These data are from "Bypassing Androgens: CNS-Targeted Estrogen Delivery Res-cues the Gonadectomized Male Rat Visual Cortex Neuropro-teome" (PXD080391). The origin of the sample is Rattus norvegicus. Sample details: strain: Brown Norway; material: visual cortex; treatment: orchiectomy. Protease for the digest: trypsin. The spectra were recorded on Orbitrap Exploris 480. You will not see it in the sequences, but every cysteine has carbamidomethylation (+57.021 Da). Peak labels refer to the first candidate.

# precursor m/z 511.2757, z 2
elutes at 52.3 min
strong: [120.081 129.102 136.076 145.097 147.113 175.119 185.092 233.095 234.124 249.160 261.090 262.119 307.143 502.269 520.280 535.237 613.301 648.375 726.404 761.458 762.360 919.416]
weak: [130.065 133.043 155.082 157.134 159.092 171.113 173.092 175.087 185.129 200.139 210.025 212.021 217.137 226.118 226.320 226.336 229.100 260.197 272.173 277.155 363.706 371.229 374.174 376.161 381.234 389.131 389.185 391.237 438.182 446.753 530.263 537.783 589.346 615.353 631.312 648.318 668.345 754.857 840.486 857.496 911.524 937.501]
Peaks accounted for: 147.11 -> y1; 260.20 -> y2; 391.24 -> y3; 520.28 -> y4; 446.75 -> y7²⁺; 371.23 -> b3; 502.27 -> b4; 631.31 -> b5; 129.10 -> y1-H2O; 613.30 -> b5-H2O
Candidates:
1) EKLMEMLK (prob. 99%)
Modified residues: none; Molecular formula: C44H80N10O13S2; Precursor error: +2.0 ppm; Explained intensity: 26%; Backbone bonds with an ion: 6 of 7; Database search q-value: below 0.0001; From protein: Metal transporter CNNM4 (Cnnm4, P0C588); Residues: 337-344; Observed mass: 1020.537 Da; Order not shown by the fragments: K2-L3
Probable co-eluting peptide: NFNLPMCK, charge 2, m/z 512.24; its peaks: 262.12 -> b2; 307.14 -> y2; 376.16 -> b3; 438.18 -> y3; 535.24 -> y4; 648.32 -> y5; 762.36 -> y6